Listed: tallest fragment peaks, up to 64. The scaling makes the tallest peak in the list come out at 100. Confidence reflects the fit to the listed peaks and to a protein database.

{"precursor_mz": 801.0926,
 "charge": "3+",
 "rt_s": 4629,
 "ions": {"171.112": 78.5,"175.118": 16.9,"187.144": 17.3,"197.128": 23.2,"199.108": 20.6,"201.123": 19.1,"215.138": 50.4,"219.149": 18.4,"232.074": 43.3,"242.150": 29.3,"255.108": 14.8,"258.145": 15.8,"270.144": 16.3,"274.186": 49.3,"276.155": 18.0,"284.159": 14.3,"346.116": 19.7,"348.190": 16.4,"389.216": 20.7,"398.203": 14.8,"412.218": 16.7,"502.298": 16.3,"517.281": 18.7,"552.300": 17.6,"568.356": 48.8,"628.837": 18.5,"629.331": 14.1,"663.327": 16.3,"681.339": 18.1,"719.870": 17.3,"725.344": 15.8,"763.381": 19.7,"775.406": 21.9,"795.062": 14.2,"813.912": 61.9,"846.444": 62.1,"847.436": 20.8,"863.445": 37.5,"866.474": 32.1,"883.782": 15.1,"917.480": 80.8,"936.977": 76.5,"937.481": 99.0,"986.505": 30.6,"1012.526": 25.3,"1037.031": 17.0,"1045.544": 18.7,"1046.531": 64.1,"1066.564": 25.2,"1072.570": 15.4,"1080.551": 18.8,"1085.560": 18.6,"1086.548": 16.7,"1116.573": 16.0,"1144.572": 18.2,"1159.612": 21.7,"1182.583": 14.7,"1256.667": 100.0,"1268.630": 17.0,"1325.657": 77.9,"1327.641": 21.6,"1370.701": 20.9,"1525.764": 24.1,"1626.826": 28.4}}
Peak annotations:
m/z 171.112: b2
m/z 242.150: b3
m/z 258.145: y2-H2O
m/z 276.155: y2
m/z 348.190: int. TVF
m/z 412.218: b5-H2O
m/z 552.300: y4
m/z 663.327: y12++
m/z 681.339: y5
m/z 719.870: y13++
m/z 763.381: y14++
m/z 813.912: y15++
m/z 863.445: y16++
m/z 866.474: y7
m/z 936.977: y17++
m/z 937.481: y17++ isotope
m/z 986.505: y18++
m/z 1037.031: y19++
m/z 1066.564: y9
m/z 1080.551: y20++
m/z 1144.572: y22++
m/z 1268.630: y11
m/z 1325.657: y12
m/z 1525.764: y14
m/z 1626.826: y15
Rank 1: LGASTVFVTSLGSDSLGKEYLEK
Posterior probability: 0.90
Competing matches: none
Modified residues: none | Formula: C107H173N25O37 | Calculated monoisotopic mass: 2400.2424 Da | Precursor error: +5.6 ppm | Matched intensity: 44% | Backbone bonds with an ion: 17 of 22 | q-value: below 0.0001 | From protein: Ribokinase (100115590, A0A7M7LIW0) | Position in protein: 52-74 | Taxon: Nasonia vitripennis | Precursor neutral mass: 2400.256 Da | Order taken from the database: S13-D14, S15-L16, G17-K18, Y20-L21, E22-K23

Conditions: Sample source (organism): Nasonia vitripennis. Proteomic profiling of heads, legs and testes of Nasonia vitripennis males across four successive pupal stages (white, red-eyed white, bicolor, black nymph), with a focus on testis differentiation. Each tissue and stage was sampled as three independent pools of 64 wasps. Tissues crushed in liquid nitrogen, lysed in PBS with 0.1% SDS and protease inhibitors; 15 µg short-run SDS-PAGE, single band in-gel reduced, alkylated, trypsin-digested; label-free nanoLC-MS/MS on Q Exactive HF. Proteins were proteolysed with trypsin. MS/MS acquired on Q Exactive HF.